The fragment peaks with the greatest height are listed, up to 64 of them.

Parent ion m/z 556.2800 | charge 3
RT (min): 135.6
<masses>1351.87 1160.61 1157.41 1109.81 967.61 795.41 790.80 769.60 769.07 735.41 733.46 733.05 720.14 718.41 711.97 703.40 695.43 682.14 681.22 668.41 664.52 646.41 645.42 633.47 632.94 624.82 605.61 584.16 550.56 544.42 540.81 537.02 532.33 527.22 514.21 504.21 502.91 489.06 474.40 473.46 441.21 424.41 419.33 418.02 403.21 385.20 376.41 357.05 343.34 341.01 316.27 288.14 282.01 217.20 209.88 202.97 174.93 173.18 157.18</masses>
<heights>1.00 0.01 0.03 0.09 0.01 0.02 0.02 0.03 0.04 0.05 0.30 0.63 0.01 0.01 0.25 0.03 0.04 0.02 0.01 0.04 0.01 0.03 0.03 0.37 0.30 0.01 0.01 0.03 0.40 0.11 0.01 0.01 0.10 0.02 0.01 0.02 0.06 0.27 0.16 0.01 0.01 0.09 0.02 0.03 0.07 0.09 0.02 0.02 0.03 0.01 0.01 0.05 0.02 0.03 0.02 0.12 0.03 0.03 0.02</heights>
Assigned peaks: 1351.87: y(11), 733.05: y(12)++, 550.56: precursor-H2O+++, 632.94: y(10)++, 489.06: y(12)+++, 474.40: y(7)++, 202.97: b(2), 532.33: y(4), 385.20: b(4)-H2O, 403.21: b(4), 502.91: y(8)++, 645.42: b(6)-H2O, 790.80: y(13)++
Leading candidate: SDLSFIGTWKDEIR - 0.99
Monoisotopic mass: 1665.8362 Da; Precursor mass error: -10.8 ppm; Intensity explained: 61%; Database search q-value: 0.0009; Measured neutral mass: 1665.818 Da; Order not fixed by the main ion series: F5-I6, T8-K10, D11-R14

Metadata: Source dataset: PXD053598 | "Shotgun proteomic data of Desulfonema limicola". The sample originates from Desulfonema limicola str. Jadebusen. Sample conditions: strain: Jadebusen; material: cells; extract: whole-cell urea/thiourea lysate, tryptic in-solution digest (shotgun). Proteins were subjected to digestion with trypsin. Mass spectrometer used: Bruker Daltonics amaZon series. The fragment scans are low resolution (about ±0.5 m/z).